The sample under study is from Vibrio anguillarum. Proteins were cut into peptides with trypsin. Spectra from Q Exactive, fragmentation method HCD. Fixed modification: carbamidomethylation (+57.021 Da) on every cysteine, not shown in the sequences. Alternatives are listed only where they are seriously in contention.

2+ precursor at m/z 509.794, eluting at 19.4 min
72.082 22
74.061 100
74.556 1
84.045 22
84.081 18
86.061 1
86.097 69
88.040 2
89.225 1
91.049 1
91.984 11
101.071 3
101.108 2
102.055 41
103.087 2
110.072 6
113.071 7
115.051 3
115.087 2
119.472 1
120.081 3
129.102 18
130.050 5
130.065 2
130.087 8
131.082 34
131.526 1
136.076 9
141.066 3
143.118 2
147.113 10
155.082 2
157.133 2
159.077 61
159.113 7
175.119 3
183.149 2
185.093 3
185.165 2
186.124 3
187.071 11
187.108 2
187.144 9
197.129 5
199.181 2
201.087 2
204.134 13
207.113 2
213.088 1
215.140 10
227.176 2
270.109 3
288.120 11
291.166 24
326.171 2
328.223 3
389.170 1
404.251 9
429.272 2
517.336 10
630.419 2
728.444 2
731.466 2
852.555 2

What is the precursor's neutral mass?
1017.573 Da, which is the difference m/z − 1.00728 multiplied by 2.

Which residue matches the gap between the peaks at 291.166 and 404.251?
A residue mass of 113.084, that of leucine or isoleucine (L/I), matches the observed gap of 113.085.

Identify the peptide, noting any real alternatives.
TGETLLLSGK
Match confidence: very strong, 99%

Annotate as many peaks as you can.
147.113 y1, 204.134 y2, 291.166 y3, 404.251 y4, 517.336 y5, 630.419 y6, 731.466 y7, 159.077 b2, 288.120 b3, 389.170 b4, 129.102 y1-H2O, 130.087 y1-NH3, 186.124 y2-H2O, 187.108 y2-NH3, 141.066 b2-H2O, 270.109 b3-H2O, 74.061 a1, 131.082 a2, 187.071 internal GE, 187.144 internal TL-CO, 197.129 internal TL-H2O, 199.181 internal LL-CO, 215.140 internal TL, 227.176 internal LL, 328.223 internal TLL, 84.045 imm E-H2O, 84.081 imm K-NH3, 86.097 imm L/I, 101.108 imm K, 102.055 imm E

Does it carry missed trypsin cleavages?
Zero.

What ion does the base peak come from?
The ion at m/z 74.061 is a1, corresponding to the first residue (T), charge 1+, minus CO.

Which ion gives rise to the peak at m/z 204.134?
mz=204.134; ion=y2; description=the last 2 residues (GK), charge 1+